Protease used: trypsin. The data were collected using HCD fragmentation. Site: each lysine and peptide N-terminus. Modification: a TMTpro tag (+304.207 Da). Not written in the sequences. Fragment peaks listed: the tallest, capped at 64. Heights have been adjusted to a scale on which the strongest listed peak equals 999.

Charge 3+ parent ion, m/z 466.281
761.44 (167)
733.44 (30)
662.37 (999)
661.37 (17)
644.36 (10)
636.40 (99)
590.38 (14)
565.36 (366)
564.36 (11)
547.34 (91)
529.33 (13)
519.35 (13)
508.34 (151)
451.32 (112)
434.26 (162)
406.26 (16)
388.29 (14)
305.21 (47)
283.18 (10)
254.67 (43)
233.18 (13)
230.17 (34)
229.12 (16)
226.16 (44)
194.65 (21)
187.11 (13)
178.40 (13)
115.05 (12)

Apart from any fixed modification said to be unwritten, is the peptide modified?
No reportable modification.

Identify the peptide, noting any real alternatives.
{"EIDVAGGK": "confident, 99%"}

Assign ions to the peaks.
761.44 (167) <b(4)>
733.44 (30) <a(4)>
662.37 (999) <b(3)>
661.37 (17) <?>
644.36 (10) <b(3)-H2O>
636.40 (99) <y(4)>
590.38 (14) <?>
565.36 (366) <y(3)>
564.36 (11) <?>
547.34 (91) <b(2)>
529.33 (13) <b(2)-H2O>
519.35 (13) <a(2)>
508.34 (151) <y(2)>
451.32 (112) <y(1)>
434.26 (162) <b(1)>
406.26 (16) <a(1)>
388.29 (14) <?>
305.21 (47) <tag ion>
283.18 (10) <y(3)²⁺>
254.67 (43) <y(2)²⁺>
233.18 (13) <?>
230.17 (34) <?>
229.12 (16) <int(ID)>
226.16 (44) <y(1)²⁺>
194.65 (21) <?>
187.11 (13) <?>
178.40 (13) <?>
115.05 (12) <int(GG)>